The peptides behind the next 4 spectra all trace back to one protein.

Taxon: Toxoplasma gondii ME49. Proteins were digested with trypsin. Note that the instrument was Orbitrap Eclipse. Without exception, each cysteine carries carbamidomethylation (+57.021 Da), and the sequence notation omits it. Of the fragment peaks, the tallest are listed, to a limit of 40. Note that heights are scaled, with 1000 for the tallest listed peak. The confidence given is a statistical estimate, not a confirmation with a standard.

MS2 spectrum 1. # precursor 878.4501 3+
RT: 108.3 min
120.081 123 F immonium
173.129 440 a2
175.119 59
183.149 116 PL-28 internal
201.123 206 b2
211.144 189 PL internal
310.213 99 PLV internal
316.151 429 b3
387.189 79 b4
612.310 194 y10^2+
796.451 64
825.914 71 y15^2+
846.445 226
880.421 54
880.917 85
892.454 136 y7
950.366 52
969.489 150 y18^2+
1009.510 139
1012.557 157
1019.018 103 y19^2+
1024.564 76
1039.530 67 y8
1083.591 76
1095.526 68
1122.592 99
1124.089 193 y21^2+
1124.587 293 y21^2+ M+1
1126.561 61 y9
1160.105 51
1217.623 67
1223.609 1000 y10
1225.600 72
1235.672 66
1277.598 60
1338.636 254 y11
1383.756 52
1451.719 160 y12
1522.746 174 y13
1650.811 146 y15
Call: SLDAPLVSSLGAALDPSFSMEEIRK
Conf.: 90%
Other candidates: n/a

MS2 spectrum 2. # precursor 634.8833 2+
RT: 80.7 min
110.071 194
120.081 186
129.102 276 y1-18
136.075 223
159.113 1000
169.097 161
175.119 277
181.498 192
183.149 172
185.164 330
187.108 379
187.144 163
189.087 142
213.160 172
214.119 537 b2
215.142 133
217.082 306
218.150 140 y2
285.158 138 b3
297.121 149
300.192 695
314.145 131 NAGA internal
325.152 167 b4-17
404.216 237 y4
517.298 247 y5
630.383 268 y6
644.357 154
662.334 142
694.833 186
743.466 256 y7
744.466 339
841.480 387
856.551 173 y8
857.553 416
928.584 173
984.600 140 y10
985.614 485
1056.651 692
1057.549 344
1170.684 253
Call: VNAGALLLIGEAK
Conf.: 99%
Other candidates: n/a

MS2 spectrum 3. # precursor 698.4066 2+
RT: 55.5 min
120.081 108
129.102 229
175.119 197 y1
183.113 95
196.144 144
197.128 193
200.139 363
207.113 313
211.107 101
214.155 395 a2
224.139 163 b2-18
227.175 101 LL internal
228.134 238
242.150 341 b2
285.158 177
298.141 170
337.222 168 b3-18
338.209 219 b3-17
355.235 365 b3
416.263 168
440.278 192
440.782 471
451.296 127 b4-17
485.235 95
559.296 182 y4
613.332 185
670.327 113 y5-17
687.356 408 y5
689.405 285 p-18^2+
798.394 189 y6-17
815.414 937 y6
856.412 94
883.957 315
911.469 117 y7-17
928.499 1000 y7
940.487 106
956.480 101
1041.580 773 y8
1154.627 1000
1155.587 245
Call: QLLLLQQQQQR
Conf.: 99%
Other candidates: n/a

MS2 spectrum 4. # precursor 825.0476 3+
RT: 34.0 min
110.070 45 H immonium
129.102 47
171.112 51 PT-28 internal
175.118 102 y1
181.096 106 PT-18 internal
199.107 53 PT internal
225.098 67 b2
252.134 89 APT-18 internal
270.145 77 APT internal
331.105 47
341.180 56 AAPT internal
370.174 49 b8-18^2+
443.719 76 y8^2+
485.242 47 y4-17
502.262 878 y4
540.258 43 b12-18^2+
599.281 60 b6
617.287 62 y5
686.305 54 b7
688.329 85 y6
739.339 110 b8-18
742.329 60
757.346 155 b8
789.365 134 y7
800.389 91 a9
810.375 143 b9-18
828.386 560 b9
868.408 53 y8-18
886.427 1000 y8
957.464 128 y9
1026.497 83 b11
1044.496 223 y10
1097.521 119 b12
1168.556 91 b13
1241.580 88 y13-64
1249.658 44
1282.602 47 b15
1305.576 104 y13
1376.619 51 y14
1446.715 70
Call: HSSSSLSAAPTAAGGM(ox)SAPTADPTER
Conf.: 99%
Other candidates: n/a

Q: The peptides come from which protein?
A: Tetratricopeptide repeat-containing protein (TGME49_287480, S8GH21).